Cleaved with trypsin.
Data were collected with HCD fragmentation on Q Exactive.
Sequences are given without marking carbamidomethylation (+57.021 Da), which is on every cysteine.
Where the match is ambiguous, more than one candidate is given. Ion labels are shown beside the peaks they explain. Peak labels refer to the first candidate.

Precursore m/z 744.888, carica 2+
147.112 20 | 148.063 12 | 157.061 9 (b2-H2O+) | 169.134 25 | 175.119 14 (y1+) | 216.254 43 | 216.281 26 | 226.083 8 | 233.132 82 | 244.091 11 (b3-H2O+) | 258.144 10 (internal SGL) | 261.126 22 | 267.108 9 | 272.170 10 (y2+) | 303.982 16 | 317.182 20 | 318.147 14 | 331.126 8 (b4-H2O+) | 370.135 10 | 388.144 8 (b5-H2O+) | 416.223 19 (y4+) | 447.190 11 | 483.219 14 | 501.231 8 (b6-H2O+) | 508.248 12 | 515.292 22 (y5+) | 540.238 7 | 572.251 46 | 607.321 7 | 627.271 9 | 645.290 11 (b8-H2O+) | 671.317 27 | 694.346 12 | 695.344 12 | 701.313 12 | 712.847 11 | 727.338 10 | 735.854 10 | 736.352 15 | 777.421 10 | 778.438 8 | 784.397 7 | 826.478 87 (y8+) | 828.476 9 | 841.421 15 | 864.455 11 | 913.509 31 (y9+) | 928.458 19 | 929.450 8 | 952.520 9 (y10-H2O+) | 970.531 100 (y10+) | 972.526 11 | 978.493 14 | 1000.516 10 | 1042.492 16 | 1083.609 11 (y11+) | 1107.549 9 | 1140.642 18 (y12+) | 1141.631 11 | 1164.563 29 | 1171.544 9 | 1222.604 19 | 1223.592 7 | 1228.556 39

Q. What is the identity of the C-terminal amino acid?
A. It is arginine (R).

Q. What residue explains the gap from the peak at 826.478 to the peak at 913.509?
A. Taking the difference yields 87.031, in agreement with serine (S), residue mass 87.032.

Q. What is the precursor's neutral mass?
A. Evaluating 2 × (m/z − 1.00728) gives 1487.761 Da.

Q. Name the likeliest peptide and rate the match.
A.
  SSSSGLGSPTIVGSPR	0.99